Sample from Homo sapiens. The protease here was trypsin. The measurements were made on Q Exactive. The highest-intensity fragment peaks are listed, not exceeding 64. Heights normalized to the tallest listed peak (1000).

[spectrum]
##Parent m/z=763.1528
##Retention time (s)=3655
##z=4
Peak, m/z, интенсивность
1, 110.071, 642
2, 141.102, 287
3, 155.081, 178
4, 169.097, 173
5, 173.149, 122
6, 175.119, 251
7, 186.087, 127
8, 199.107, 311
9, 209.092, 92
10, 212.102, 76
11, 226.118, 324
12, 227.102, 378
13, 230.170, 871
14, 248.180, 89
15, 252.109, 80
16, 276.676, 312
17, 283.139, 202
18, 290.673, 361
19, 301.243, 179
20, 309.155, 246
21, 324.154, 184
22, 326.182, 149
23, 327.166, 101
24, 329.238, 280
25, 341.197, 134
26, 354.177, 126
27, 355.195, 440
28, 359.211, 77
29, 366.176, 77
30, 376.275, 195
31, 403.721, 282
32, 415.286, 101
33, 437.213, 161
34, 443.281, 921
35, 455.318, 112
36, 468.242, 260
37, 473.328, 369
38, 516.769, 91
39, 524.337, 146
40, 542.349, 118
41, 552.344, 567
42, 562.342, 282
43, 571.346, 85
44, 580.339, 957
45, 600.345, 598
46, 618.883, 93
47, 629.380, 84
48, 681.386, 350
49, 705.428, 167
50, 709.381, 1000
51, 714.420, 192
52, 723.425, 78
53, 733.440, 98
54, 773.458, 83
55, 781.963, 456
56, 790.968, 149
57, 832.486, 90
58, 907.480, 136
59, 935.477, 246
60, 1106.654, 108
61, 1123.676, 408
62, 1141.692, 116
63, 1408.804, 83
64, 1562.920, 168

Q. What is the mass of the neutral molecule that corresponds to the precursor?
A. 3048.582 Da, where the mass equals 4 times (m/z − 1.00728).

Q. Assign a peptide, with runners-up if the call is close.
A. (tmt)-VNHEPEPAGGATPGATLPK(tmt)S(ph)PSQLR, probability 99%

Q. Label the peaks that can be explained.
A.
  110.07 immonium H
  141.10 internal PA-CO
  155.08 internal PG
  169.10 internal PA
  175.12 y1
  186.09 internal AGG
  199.11 internal TP
  209.09 internal EP-H2O
  226.12 internal PAG
  227.10 internal EP
  230.17 whole tag
  252.11 internal NH
  283.14 internal PAGG
  290.67 b3++
  301.24 a1
  324.15 internal PEP
  327.17 internal GATP
  329.24 b1
  354.18 internal PAGGA
  355.20 b4++
  403.72 b5++
  415.29 a2
  443.28 b2
  455.32 internal PK(tmt)
  468.24 b6++
  516.77 b7++
  552.34 a3
  562.34 y8-H3PO4++
  580.34 b3
  600.35 y5
  618.88 y9-H3PO4++
  681.39 a4
  709.38 b4
  733.44 y12-H3PO4++
  781.96 y13-H3PO4++
  832.49 y14-H3PO4++
  907.48 a6
  935.48 b6
  1123.68 y8-H3PO4
  1562.92 y13-H3PO4